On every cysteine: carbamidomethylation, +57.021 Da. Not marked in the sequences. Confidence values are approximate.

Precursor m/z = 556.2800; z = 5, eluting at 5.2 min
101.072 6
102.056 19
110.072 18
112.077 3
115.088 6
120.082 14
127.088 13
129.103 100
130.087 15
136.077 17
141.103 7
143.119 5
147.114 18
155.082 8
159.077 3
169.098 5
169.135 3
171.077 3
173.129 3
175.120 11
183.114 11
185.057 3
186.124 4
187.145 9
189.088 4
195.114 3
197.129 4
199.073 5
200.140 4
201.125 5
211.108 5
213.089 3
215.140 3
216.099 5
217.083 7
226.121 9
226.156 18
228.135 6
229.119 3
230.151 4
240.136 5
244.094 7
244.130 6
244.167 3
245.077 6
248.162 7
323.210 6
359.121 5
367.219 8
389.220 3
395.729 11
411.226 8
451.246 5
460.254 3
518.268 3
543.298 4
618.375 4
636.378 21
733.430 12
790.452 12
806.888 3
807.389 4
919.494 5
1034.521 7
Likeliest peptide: LN[Deamidated]EDKPKETKSEETLDEGPPKYTK - 0.70; else LNEDKPKETKSEETLDEGPPKYTK as its M+1 isotope - 0.20
Protein: Peptidyl-prolyl cis-trans isomerase FKBP3 (FKBP3, Q00688)
Protein's organism: Homo sapiens
Interpreted peaks for the first candidate:
102.056	imm. E
129.103	y1-H2O
130.087	y1-NH3
136.077	imm. Y
147.114	y1
201.125	a2
211.108	b2-H2O
229.119	b2
230.151	y2-H2O
248.162	y2
323.210	int PPK
367.219	y6++
389.220	int PKY
395.729	y7++
411.226	y3
451.246	y8-H2O++
460.254	y8++
636.378	y5
733.430	y6
790.452	y7
806.888	b14-H2O++
807.389	b14-NH3++
919.494	y8
1034.521	y9

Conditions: Organism: Homo sapiens. Recorded for this sample: material: peripheral blood mononuclear cells; treatment: inflammatory stimulation plus dexamethasone; extract: nuclear proteins; method: Q Exactive LC-MS/MS. Digested with trypsin. Fragmentation used: HCD.